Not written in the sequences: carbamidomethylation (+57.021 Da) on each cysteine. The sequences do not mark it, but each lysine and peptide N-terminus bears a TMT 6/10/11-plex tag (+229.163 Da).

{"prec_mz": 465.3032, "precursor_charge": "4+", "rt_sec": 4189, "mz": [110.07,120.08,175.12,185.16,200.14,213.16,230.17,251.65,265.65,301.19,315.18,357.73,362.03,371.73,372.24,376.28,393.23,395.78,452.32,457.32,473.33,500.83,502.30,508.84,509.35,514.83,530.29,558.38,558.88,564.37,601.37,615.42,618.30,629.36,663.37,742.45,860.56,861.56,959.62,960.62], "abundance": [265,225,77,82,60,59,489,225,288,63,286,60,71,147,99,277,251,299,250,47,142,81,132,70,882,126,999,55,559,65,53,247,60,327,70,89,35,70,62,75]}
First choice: YHVLVNLGKK
Reliability: 0.99
Mods: only the fixed ones
Chemical formula: C79[13C]12H151N18[15N]3O19
Calculated mass: 1857.1809 Da
Mass error: +1.5 ppm
Backbone bonds with an ion: 8 of 9
From protein: U5 small nuclear ribonucleoprotein 200 kDa helicase (Snrnp200, Q6P4T2)
Taxon: Mus musculus
Residues whose order the peaks leave open: G8-K9
Explained peaks:
376.28: y1
395.78: y3(2+)
452.32: y4(2+)
509.35: y5(2+)
558.88: y6(2+)
615.42: y7(2+)
393.23: b1
530.29: b2
265.65: b2(2+)
629.36: b3
315.18: b3(2+)
742.45: b4
371.73: b4(2+)
500.83: y5-NH3(2+)
502.30: a2
601.37: a3
185.16: internal VL-CO
213.16: internal VL
110.07: Imm-H
230.17: cleaved tag

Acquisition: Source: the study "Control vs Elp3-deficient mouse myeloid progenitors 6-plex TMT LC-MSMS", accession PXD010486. The specimen is from Mus musculus. The study asks how loss of the tRNA-modifying Elongator subunit Elp3 changes the proteome of mouse bone marrow myeloid progenitors. Three pooled control (Elp3fl/fl) and three Elp3-deficient (Elp3fl/fl vav-iCre) samples were labelled with TMT 6-plex, combined and analysed together. Conditions of this sample: material: bone marrow myeloid progenitor cells (Lineage- Sca1- Kit+); genotypes mixed: control (Elp3 floxed) and Elp3-deficient (Elp3 floxed vav-iCre), 3 each. enzyme=trypsin. Data were collected on Q Exactive.